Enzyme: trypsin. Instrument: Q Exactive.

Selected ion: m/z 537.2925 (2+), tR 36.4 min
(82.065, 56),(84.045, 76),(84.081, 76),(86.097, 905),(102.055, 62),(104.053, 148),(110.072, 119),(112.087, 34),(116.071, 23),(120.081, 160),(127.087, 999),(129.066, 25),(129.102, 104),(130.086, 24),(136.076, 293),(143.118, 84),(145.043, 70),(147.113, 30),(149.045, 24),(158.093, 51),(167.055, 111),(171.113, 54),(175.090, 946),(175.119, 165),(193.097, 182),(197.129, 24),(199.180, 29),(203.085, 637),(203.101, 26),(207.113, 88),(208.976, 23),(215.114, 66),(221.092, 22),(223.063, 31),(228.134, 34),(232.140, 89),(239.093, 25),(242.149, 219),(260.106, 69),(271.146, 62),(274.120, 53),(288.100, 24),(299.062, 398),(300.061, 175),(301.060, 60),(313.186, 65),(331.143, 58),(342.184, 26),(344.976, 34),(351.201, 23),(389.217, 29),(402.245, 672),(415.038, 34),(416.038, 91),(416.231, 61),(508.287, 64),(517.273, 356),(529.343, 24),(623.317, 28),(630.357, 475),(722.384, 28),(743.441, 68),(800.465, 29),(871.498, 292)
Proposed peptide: AMAGLLDGIGR - 99%
Modifications: none
Calculated mass: 1072.5699 Da
Precursor error: +0.5 ppm
Fragment ions: 86.097 is immonium L/I; 104.053 is immonium M; 112.087 is immonium R-NH3; 129.066 is int. AG; 143.118 is int. GL-CO; 158.093 is y1-NH3; 171.113 is int. GL; 175.090 is a2; 175.119 is y1; 203.085 is b2; 215.114 is y2-NH3; 228.134 is int. GIG; 232.140 is y2; 242.149 is int. AGL; 260.106 is int. MAG; 274.120 is b3; 331.143 is b4; 402.245 is y4; 517.273 is y5; 630.357 is y6; 743.441 is y7; 800.465 is y8; 871.498 is y9